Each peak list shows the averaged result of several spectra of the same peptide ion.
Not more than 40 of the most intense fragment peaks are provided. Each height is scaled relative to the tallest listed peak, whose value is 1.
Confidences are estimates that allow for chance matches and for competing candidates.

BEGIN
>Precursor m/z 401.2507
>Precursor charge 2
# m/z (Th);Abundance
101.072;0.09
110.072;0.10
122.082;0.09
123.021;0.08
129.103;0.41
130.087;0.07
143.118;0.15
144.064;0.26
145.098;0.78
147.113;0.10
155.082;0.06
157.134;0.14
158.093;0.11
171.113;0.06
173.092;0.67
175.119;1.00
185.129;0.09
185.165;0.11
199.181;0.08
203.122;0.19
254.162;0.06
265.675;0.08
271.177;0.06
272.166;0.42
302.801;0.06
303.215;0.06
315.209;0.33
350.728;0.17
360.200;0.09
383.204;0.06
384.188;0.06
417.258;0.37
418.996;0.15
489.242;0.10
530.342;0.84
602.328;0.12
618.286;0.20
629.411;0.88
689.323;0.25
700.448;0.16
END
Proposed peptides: {"TAVINKR": "99%"}
Modifications: none
Chemical formula: C34H64N12O10
Calculated mass: 800.4868 Da
Protein match: Fructose-bisphosphate aldolase class 1 (fbaB, P0A991)
Explained peaks: 143.118 [internal AV-28], 145.098 [a2], 155.082 [b2-18], 158.093 [y1-17], 171.113 [internal AV], 173.092 [b2], 175.119 [y1], 265.675 [y4^2], 303.215 [y2], 315.209 [y5^2], 350.728 [y6^2], 417.258 [y3], 530.342 [y4], 629.411 [y5], 700.448 [y6]

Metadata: The sample under study is from Escherichia coli. Fragmentation mode: HCD.